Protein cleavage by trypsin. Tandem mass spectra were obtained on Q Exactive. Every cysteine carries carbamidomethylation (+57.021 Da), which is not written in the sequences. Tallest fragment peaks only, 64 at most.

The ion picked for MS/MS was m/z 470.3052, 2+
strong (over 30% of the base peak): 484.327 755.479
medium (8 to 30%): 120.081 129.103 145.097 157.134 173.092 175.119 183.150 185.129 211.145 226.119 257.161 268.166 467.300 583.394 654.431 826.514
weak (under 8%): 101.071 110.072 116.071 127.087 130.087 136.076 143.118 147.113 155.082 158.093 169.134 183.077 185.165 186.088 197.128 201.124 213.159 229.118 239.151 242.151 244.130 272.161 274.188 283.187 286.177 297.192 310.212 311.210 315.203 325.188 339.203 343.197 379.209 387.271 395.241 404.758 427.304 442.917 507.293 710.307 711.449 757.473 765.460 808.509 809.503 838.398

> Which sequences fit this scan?
IATAVPIVR
Est. probability: 99%
Close rivals: none

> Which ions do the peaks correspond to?
int AT-CO: 145.097
int AT-H2O: 155.082
a2: 157.134
y1-NH3: 158.093
int VP-CO: 169.134
int AT: 173.092
y1: 175.119
int PI-CO: 183.150
b2: 185.129
int IV-CO: 185.165
int VP: 197.128
int PI: 211.145
int IV: 213.159
int ATA-H2O: 226.119
int ATA: 244.130
y2-NH3: 257.161
b3-H2O: 268.166
int TAV: 272.161
y2: 274.188
b3: 286.177
int VPI: 310.212
b4-H2O: 339.203
int ATAV: 343.197
y3: 387.271
y8-H2O++: 404.758
y4-NH3: 467.300
y4: 484.327
y5: 583.394
y6: 654.431
y7: 755.479
y8-H2O: 808.509
y8: 826.514

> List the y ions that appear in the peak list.
y1, y2, y3, y4, y5, y6, y7 and y8.

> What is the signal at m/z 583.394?
m/z 583.394, ion y5, the last 5 residues (VPIVR), charge 1+.

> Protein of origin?
Glutamine-dependent NAD(+) synthetase (nadE, A0A0B7GZR1, Treponema phagedenis), residues 10 to 18.

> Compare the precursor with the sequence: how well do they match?
Expected m/z 470.3029; deviation +4.8 ppm.